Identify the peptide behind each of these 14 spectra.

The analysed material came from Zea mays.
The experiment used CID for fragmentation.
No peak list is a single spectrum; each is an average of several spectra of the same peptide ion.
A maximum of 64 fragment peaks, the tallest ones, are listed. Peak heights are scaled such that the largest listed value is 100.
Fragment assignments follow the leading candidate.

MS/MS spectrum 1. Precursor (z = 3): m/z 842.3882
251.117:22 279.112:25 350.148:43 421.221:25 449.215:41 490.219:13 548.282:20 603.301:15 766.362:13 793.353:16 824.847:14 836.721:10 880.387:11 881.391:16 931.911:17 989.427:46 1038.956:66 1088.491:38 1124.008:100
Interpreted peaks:
a2: 251.117
b2: 279.112
b3: 350.148
a4: 421.221
b4: 449.215
y4: 490.219
b5: 548.282
y5: 603.301
y6: 766.362
y21³⁺: 793.353
y14²⁺: 824.847
b16²⁺: 880.387
y15²⁺: 881.391
y16²⁺: 931.911
y17²⁺: 989.427
y18²⁺: 1038.956
y19²⁺: 1088.491
y20²⁺: 1124.008
Likeliest peptide: FMAVVDTLSTHSPDEEYLGEER
Probability correct: 90%
Alternatives: -
Mods: none | Elemental formula: C109H165N27O40S | Explained intensity: 98%

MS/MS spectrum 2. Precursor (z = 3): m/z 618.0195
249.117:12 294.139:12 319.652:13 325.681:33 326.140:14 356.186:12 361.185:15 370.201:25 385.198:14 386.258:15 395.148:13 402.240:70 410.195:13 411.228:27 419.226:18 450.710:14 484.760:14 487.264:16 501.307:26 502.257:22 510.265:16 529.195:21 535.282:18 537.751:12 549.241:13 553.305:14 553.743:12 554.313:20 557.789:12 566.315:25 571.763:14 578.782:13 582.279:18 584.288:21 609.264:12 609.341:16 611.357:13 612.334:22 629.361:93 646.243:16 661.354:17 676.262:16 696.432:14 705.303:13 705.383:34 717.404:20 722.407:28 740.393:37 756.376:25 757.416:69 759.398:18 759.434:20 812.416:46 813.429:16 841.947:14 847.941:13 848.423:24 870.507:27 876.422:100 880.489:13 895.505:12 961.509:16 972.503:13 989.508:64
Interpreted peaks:
int. PNN: 326.140
int. QQV: 356.186
int. IQQ: 370.201
y4: 402.240
y5: 501.307
int. PYIQ: 502.257
precursor-NH3³⁺: 612.334
y6: 629.361
b7-NH3: 705.383
b7: 722.407
y7-NH3: 740.393
y7: 757.416
y8: 870.507
Likeliest peptide: GIPNNLLPYIQQVAVGR
Probability correct: 90%
Alternatives: -
Mods: none | Elemental formula: C84H138N24O23 | Explained intensity: 33%

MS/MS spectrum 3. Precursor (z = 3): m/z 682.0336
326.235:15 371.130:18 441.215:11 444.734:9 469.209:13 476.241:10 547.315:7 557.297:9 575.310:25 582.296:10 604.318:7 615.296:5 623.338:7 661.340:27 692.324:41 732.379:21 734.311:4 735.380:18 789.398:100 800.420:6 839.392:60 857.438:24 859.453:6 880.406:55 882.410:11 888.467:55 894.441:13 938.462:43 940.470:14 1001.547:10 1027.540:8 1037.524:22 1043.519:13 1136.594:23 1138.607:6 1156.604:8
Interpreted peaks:
y10²⁺: 444.734
int. PQGW: 469.209
b4: 476.241
a5: 547.315
b5-H2O: 557.297
b5: 575.310
int. PQGWL: 582.296
y6: 604.318
y7: 661.340
y8: 732.379
y15²⁺: 735.380
y9: 789.398
b7: 800.420
b8: 857.438
y10: 888.467
y19-NH3²⁺: 940.470
y11: 1001.547
b9: 1043.519
b10: 1156.604
Likeliest peptide: FSIQVPQGWLVGAGEASGIK
Probability correct: 99%
Alternatives: -
Mods: none | Elemental formula: C94H146N24O27 | Explained intensity: 53%

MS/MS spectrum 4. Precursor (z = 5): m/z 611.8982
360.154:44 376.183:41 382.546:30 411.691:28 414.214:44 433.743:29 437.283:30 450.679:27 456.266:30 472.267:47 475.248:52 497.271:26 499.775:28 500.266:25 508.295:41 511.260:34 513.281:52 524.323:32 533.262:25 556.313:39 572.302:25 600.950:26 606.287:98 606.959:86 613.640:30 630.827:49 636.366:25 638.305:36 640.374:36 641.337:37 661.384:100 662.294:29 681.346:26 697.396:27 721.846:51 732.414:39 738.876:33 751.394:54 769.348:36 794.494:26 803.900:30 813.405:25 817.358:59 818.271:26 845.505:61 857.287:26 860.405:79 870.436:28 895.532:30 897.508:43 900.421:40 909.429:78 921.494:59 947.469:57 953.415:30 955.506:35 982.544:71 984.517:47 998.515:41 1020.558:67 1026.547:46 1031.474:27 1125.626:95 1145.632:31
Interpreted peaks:
int. MID: 360.154
b3: 376.183
y9³⁺: 382.546
int. YHI: 414.214
b4: 475.248
y4: 524.323
y15³⁺: 606.287
y10²⁺: 630.827
b5: 638.305
y5: 661.384
y11²⁺: 681.346
y6: 732.414
b6: 751.394
y7: 845.505
y14²⁺: 860.405
y15-NH3²⁺: 900.421
y8: 982.544
y9: 1145.632
Likeliest peptide: FDLVYIMIDEPDENTDYHIAHHIVR
Probability correct: 99%
Alternatives: -
Mods: none | Elemental formula: C138H203N35O42S | Explained intensity: 34%

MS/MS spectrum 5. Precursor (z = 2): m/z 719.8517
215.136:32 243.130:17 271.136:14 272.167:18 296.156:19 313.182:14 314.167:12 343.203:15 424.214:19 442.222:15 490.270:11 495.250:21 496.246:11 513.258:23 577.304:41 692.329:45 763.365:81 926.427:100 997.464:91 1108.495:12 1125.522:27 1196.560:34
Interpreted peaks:
a2: 215.136
b2: 243.130
int. AQA: 271.136
y2: 272.167
b3-H2O: 296.156
int. IAQ: 313.182
b3: 314.167
y3: 343.203
b4-H2O: 424.214
b4: 442.222
y4: 490.270
b5-H2O: 495.250
b5-H2O M+1: 496.246
b5: 513.258
y5: 577.304
y6: 692.329
y7: 763.365
y8: 926.427
y9: 997.464
y10-NH3: 1108.495
y10: 1125.522
y11: 1196.560
Likeliest peptide: EIAQAYADSFAPR
Probability correct: 99%
Alternatives: -
Mods: none | Elemental formula: C64H95N17O21 | Explained intensity: 100%

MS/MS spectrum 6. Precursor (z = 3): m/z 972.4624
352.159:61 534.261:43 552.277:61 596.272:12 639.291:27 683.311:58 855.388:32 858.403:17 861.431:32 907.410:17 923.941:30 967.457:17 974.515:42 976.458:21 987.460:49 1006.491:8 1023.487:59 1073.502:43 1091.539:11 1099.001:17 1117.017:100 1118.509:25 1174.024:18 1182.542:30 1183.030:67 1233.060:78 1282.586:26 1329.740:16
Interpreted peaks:
b3: 352.159
b5-H2O: 534.261
b5: 552.277
b6: 683.311
y25³⁺: 855.388
y8: 861.431
y9: 976.458
y19²⁺: 987.460
y21²⁺: 1073.502
y22²⁺: 1117.017
y23-NH3²⁺: 1174.024
y23²⁺: 1182.542
y23²⁺ M+1: 1183.030
y24²⁺: 1233.060
y25²⁺: 1282.586
Likeliest peptide: FGFVTMSTAEEANAAVEALN[Deamidated]GTEVGDRK
Probability correct: 90%
Alternatives: -
Mods: deamidation on N20 | Elemental formula: C124H195N33O46S | Explained intensity: 71%

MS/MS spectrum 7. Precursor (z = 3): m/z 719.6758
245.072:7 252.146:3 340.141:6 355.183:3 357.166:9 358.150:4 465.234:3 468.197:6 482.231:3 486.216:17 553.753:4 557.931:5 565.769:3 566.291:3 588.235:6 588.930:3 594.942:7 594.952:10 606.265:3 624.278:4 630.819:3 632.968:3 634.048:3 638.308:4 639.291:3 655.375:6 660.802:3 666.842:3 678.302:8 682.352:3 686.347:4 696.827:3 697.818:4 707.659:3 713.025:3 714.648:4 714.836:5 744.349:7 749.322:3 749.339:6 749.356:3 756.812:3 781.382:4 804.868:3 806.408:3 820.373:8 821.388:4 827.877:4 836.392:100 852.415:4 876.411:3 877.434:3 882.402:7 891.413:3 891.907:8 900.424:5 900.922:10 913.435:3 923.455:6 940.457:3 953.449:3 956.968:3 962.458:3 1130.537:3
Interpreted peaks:
b2: 245.072
b3-H2O: 340.141
int. DIQ: 357.166
b3: 358.150
b4-H2O: 468.197
b4: 486.216
b11-H2O²⁺: 553.753
y12²⁺: 565.769
y20³⁺: 638.308
b14-NH3²⁺: 660.802
y6: 678.302
y16²⁺: 744.349
y7: 749.356
b17²⁺: 804.868
y8: 820.373
y8 M+1: 821.388
y18-NH3²⁺: 827.877
y18²⁺: 836.392
y9: 891.413
y19-NH3²⁺: 891.907
y19²⁺: 900.424
y19²⁺ M+1: 900.922
y20²⁺: 956.968
y10: 962.458
y12: 1130.537
Likeliest peptide: EDIQPSGGDKPAAAAAEMAEAK
Probability correct: 99%
Alternatives: -
Mods: none | Elemental formula: C89H145N25O35S | Explained intensity: 61%

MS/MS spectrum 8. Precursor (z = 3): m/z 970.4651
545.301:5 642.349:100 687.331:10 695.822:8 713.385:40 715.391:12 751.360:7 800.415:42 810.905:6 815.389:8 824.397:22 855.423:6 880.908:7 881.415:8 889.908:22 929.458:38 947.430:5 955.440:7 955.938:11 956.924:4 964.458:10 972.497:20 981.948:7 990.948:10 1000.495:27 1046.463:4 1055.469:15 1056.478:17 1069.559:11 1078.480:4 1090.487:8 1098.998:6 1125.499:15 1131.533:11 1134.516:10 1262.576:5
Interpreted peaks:
y5: 545.301
y6: 642.349
y13²⁺: 695.822
y7: 713.385
b13-H2O²⁺: 751.360
y8: 800.415
b14-H2O²⁺: 815.389
b14²⁺: 824.397
b7: 855.423
b15-H2O²⁺: 880.908
b15-NH3²⁺: 881.415
b15²⁺: 889.908
y9: 929.458
b16²⁺: 955.440
b16²⁺ M+1: 955.938
precursor-H2O³⁺: 964.458
b17-H2O²⁺: 981.948
b17²⁺: 990.948
y10: 1000.495
b18-H2O²⁺: 1046.463
b18²⁺: 1055.469
b9: 1069.559
b19-NH3²⁺: 1090.487
b19²⁺: 1098.998
b20-H2O²⁺: 1125.499
y11: 1131.533
b20²⁺: 1134.516
y12: 1262.576
Likeliest peptide: FLESHLQTISDTFQMMAESAPGALER
Probability correct: 90%
Alternatives: -
Mods: none | Elemental formula: C126H197N33O42S2 | Explained intensity: 86%

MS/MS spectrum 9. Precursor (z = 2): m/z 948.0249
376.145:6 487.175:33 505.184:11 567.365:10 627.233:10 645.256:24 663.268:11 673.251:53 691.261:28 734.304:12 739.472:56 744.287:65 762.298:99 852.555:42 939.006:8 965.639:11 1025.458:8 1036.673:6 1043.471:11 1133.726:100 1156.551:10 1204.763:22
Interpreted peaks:
int. PYD: 376.145
b4-H2O: 487.175
b4: 505.184
y10²⁺: 567.365
a5: 663.268
b5-H2O: 673.251
b5: 691.261
a6: 734.304
y6: 739.472
b6-H2O: 744.287
b6: 762.298
y7: 852.555
precursor-H2O²⁺: 939.006
y8: 965.639
b9-H2O: 1025.458
y9: 1036.673
b9: 1043.471
y10: 1133.726
b10: 1156.551
y11: 1204.763
Likeliest peptide: EPYDWAPAILPIQIIR
Probability correct: 90%
Alternatives: -
Mods: none | Elemental formula: C91H139N21O23 | Explained intensity: 95%

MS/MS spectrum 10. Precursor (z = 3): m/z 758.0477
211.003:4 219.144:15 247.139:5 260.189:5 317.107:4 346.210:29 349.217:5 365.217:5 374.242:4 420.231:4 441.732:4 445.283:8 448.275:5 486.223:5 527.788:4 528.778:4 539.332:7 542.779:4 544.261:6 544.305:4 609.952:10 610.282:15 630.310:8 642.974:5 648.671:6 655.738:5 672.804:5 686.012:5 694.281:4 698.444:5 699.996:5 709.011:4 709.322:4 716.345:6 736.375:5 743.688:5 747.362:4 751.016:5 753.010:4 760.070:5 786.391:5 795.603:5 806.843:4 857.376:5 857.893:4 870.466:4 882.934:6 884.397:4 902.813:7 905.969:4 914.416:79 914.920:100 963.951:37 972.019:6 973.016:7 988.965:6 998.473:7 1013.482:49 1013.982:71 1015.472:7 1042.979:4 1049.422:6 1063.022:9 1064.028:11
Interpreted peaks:
a2: 219.144
b2: 247.139
b3: 346.210
b4: 445.283
b9²⁺: 527.788
y17³⁺: 642.974
y19³⁺: 709.011
y7: 786.391
y15-NH3²⁺: 857.376
y16²⁺: 914.416
y16²⁺ M+1: 914.920
y17²⁺: 963.951
y18²⁺: 1013.482
y18²⁺ M+1: 1013.982
y19²⁺: 1063.022
Likeliest peptide: FVVVPDLFHGDPYAPENVEK
Probability correct: 90%
Alternatives: -
Mods: none | Elemental formula: C107H154N24O31 | Explained intensity: 61%

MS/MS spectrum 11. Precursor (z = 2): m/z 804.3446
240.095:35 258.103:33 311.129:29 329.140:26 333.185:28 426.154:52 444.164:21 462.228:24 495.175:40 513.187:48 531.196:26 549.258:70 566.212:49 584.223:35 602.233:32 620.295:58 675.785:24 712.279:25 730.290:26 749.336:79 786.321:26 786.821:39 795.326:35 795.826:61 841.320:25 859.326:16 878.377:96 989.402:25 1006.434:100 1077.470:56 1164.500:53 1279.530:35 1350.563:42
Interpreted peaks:
b2-H2O: 240.095
b2: 258.103
b3-H2O: 311.129
b3: 329.140
y2: 333.185
b4-H2O: 426.154
b4: 444.164
y3: 462.228
b5-H2O: 513.187
b5: 531.196
y4: 549.258
b6-H2O: 584.223
b6: 602.233
y5: 620.295
y12²⁺: 675.785
b7-H2O: 712.279
b7: 730.290
y6: 749.336
precursor-H2O²⁺: 795.326
precursor-NH3²⁺: 795.826
b8-H2O: 841.320
b8: 859.326
y7: 878.377
y8-NH3: 989.402
y8: 1006.434
y9: 1077.470
y10: 1164.500
y11: 1279.530
y12: 1350.563
Likeliest peptide: EQADSAQEEASEWK
Probability correct: 99%
Alternatives: -
Mods: none | Elemental formula: C66H98N18O29 | Explained intensity: 89%

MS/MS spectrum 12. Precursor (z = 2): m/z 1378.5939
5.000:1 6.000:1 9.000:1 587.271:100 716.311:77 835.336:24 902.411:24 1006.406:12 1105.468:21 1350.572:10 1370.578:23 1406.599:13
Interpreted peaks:
y5: 587.271
y6: 716.311
b7: 835.336
y8: 902.411
b9: 1006.406
b10: 1105.468
y12: 1350.572
b13: 1406.599
Likeliest peptide: GLDQEYEGNVEATGEDFSVEPADER
Probability correct: 90%
Alternatives: -
Mods: none | Elemental formula: C115H170N30O49 | Explained intensity: 91%

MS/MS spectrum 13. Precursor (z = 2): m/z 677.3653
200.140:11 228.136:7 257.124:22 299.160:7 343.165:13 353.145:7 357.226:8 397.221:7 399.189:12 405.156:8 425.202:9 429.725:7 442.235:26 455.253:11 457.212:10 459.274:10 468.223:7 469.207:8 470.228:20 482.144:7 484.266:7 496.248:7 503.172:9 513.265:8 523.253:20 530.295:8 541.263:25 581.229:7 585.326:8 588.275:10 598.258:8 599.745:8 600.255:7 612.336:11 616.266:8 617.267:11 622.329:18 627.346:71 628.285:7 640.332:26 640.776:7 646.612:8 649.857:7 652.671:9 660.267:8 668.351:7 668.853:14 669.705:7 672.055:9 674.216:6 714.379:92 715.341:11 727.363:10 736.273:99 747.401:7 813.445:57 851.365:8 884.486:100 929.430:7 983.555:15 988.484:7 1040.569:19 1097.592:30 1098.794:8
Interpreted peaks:
b4: 257.124
y5-NH3: 442.235
b7: 470.228
y6-NH3: 513.265
b8-H2O: 523.253
y6: 530.295
b8: 541.263
a9: 612.336
b9-H2O: 622.329
y7: 627.346
b9: 640.332
precursor-H2O²⁺: 668.351
precursor-NH3²⁺: 668.853
y8: 714.379
b10: 727.363
y9: 813.445
y10: 884.486
y11: 983.555
y12: 1040.569
y13: 1097.592
Likeliest peptide: GAGAGGVAVSPAAAAAR
Probability correct: 99%
Alternatives: -
Mods: none | Elemental formula: C56H96N20O19 | Explained intensity: 57%

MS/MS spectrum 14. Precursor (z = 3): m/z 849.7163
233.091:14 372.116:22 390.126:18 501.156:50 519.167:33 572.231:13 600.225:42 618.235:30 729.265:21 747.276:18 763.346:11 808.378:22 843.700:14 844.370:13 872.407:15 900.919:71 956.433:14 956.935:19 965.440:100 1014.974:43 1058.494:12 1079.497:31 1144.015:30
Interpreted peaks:
a2: 233.091
b3-H2O: 372.116
b3: 390.126
b4-H2O: 501.156
b4: 519.167
b5-H2O: 600.225
b5: 618.235
b6-H2O: 729.265
b6: 747.276
y14²⁺: 808.378
precursor-H2O³⁺: 843.700
y15²⁺: 872.407
y16²⁺: 900.919
y17-H2O²⁺: 956.433
y17-NH3²⁺: 956.935
y17²⁺: 965.440
y18²⁺: 1014.974
y9: 1058.494
y19²⁺: 1079.497
y20²⁺: 1144.015
Likeliest peptide: EMEEVEGQSEEVIFDHLHATAF
Probability correct: 90%
Alternatives: -
Mods: none | Elemental formula: C111H163N27O40S | Explained intensity: 94%